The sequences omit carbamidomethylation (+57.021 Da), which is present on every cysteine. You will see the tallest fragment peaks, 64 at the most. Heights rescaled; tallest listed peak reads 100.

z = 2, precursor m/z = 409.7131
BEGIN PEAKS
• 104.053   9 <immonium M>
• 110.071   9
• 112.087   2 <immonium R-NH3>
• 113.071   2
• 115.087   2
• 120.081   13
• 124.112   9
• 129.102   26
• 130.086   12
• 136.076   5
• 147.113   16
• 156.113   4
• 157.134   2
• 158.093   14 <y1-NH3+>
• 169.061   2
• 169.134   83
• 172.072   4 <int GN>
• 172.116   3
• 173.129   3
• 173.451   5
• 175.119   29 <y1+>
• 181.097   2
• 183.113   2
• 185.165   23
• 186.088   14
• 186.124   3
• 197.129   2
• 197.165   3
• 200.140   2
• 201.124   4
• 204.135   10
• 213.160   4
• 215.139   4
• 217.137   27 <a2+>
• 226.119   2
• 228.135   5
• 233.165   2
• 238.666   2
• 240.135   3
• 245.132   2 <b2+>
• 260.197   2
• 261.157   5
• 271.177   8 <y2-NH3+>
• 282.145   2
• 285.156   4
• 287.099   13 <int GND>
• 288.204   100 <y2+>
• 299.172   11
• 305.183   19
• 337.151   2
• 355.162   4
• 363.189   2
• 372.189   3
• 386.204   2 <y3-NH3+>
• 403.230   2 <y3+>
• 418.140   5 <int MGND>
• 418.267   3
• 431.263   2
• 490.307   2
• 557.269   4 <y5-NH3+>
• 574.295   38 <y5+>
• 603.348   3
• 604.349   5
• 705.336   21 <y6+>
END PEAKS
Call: LMGNDIR [0.98]
Modified residues: none
Monoisotopic mass: 817.4116 Da
Precursor mass error: +0.0 ppm
Explained intensity: 45%
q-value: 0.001
Species: Fusobacterium nucleatum
Measured neutral mass: 817.412 Da
Order not shown by the fragments: G3-N4

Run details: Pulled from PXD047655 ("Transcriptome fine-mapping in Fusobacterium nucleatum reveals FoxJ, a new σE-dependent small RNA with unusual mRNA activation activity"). The sample analysed here came from Fusobacterium nucleatum subsp. nucleatum ATCC 23726. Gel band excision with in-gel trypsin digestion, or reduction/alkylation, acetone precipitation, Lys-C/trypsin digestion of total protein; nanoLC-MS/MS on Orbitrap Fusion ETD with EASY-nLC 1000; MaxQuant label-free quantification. Digestion of the proteins employed trypsin. MS instrument: Orbitrap Fusion | fragmentation: HCD.